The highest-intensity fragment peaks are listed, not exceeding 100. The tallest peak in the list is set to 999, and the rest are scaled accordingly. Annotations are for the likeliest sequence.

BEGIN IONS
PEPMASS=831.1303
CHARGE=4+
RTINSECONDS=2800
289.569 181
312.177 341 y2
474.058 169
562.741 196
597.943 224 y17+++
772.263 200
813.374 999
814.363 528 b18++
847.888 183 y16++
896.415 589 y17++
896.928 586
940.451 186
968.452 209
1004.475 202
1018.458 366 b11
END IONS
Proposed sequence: KGSFNPGDASGPEAAGSPPEEGGTSEAAPNKDHR, uncertain
Precursor neutral mass: 3320.492 Da

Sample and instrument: Sample source (organism): Mus musculus. enzyme=trypsin. The fragmentation method was HCD, and the measurements were made on Orbitrap Exploris 480.